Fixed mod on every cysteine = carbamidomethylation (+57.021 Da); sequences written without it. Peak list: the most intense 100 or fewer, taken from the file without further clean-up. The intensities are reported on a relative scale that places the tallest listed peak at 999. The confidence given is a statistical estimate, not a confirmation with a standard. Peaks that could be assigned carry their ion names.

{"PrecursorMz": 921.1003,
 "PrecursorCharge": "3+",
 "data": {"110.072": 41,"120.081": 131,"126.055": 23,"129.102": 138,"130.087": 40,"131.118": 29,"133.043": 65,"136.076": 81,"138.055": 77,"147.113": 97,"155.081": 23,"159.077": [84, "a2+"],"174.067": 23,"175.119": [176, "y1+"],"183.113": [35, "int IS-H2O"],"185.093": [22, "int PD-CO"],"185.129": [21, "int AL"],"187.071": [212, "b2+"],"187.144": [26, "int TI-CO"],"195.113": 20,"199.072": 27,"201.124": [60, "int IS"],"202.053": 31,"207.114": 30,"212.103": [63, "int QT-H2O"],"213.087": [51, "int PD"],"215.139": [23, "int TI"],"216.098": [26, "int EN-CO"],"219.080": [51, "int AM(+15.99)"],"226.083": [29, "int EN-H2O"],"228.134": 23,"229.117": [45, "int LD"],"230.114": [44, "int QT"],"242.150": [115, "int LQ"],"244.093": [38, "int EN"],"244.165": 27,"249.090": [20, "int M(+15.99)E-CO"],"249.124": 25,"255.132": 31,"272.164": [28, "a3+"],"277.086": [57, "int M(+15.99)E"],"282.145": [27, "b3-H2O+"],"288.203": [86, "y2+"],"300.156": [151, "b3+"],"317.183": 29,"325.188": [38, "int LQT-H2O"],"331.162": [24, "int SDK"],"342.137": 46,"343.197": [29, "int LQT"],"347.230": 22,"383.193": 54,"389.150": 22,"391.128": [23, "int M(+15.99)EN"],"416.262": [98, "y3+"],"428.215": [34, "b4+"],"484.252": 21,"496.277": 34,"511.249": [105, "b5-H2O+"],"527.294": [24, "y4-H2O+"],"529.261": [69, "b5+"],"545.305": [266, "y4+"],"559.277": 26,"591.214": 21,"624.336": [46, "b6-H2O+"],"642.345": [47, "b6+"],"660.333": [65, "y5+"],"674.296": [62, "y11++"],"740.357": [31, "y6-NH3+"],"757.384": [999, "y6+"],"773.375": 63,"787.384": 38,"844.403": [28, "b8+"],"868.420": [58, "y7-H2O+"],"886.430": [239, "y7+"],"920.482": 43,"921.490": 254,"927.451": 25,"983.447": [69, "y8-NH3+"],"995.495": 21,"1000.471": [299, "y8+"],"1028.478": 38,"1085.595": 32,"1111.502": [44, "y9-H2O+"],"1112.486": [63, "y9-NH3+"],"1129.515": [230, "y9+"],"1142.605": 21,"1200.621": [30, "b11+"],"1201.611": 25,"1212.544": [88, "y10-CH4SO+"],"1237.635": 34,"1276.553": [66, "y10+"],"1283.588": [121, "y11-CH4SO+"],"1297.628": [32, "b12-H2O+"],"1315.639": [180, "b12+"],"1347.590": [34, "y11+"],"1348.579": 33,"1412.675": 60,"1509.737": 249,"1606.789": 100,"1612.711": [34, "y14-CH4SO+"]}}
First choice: DALQTISDKLDDVAM(+15.99)ENEPDEQLR (99%)
Molecular formula: C113H185N31O47S
Calculated mass: 2760.2760 Da
Mass error: +1.1 ppm
Backbone bonds with an ion: 19 of 23
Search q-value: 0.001
Precursor neutral mass: 2760.279 Da

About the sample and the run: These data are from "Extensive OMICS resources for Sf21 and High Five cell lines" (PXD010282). Species listed for the study: Spodoptera frugiperda and Trichoplusia ni. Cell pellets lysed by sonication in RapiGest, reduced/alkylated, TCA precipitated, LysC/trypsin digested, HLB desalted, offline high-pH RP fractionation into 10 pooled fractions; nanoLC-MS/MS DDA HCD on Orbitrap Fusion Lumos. Sample details: strain: Sf21; material: cells; extract: tryptic peptides, high pH reversed-phase prefractionated; method: MaxQuant Andromeda peak list, HCD FTMS. Protein digestion was performed with trypsin. The peak lists were processed by MaxQuant, which moves fragments of known charge to their 1+ m/z.